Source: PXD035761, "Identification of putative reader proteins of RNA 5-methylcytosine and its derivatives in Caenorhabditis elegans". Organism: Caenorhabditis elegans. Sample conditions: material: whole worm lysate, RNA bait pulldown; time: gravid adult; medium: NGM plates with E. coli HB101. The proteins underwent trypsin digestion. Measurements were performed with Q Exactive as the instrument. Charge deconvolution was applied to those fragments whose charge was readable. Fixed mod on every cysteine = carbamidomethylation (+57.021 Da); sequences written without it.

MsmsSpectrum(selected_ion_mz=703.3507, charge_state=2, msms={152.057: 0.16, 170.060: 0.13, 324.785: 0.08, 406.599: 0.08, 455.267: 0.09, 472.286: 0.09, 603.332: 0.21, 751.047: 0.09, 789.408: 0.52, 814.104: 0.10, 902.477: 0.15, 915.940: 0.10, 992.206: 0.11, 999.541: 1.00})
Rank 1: GDSFPIWMPISR
How sure: good, 90%
Runners-up: none
Chemical formula: C65H96N16O17S | Monoisotopic mass: 1404.6860 Da | Precursor error: +0.6 ppm | Matched intensity: 71% | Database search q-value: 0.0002 | Neutral mass: 1404.687 Da | Order not fixed by the main ion series: G1-F4, P9-R12
Peak assignments: y4-NH3 (455.27), y4 (472.29), y5 (603.33), y6 (789.41), y7 (902.48), y8 (999.54)